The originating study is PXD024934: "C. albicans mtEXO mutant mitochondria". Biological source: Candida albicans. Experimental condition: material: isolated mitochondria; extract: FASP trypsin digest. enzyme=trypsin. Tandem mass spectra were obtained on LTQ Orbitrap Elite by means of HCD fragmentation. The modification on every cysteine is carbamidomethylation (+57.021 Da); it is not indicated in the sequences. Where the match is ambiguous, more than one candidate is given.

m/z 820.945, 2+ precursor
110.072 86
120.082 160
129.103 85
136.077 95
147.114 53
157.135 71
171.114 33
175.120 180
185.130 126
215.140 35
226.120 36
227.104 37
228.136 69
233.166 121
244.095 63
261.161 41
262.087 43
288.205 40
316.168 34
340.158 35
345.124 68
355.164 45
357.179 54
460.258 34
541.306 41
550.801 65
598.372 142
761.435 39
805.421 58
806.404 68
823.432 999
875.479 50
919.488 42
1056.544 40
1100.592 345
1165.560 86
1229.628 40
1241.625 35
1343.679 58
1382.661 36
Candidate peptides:
1. LALNEPQNYPNVLR | 99%
Modifications: none; Theoretical neutral mass: 1639.8682 Da; Share of listed intensity explained: 37%; Bonds covered: 9 of 13; Taxon: Candida albicans; Observed mass: 1639.875 Da
Explained peaks:
110.072 86 ?
120.082 160 ?
129.103 85 ?
136.077 95 imm(Y)
147.114 53 ?
157.135 71 a2
171.114 33 ?
175.120 180 y1
185.130 126 b2
215.140 35 ?
226.120 36 ?
227.104 37 ?
228.136 69 ?
233.166 121 ?
244.095 63 ?
261.161 41 ?
262.087 43 ?
288.205 40 y2
316.168 34 ?
340.158 35 ?
345.124 68 ?
355.164 45 int(EPQ)
357.179 54 int(LNE)
460.258 34 ?
541.306 41 b5
550.801 65 y9 2+
598.372 142 y5
761.435 39 y6
805.421 58 ?
806.404 68 ?
823.432 999 ?
875.479 50 y7
919.488 42 ?
1056.544 40 ?
1100.592 345 y9
1165.560 86 ?
1229.628 40 y10
1241.625 35 ?
1343.679 58 y11
1382.661 36 ?